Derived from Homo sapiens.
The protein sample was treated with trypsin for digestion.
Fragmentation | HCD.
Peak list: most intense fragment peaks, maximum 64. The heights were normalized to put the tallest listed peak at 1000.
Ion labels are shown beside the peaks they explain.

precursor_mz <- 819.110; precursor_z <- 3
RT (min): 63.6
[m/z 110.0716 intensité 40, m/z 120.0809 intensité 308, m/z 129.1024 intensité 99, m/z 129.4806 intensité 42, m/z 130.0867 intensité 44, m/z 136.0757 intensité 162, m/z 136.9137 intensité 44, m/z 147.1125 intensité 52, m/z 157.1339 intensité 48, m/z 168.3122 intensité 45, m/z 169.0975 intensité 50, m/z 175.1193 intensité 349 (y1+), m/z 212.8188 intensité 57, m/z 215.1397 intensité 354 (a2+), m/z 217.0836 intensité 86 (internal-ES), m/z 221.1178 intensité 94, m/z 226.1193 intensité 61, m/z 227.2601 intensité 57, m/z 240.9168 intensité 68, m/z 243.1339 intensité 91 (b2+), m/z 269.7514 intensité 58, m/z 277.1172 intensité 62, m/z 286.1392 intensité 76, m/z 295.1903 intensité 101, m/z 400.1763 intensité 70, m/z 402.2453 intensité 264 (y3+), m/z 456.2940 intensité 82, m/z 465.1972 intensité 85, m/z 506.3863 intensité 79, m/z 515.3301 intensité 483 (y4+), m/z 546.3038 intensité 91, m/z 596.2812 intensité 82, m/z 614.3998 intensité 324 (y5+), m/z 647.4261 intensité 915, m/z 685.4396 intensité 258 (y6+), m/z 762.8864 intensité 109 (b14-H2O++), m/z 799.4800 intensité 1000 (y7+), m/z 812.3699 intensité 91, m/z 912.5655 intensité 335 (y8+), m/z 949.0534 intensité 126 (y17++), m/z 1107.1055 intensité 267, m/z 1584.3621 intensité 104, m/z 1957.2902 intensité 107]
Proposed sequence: ELADESQTLKEANLLNAVIVQR as its M+1 isotope
Posterior probability: 0.40
Could also be: ELADESQTLKEAN[Deamidated]LLNAVIVQR [0.35]; ELADESQ[Deamidated]TLKEANLLNAVIVQR [0.15]
Species: Homo sapiens | Measured neutral mass: 2454.308 Da (M+1 peak)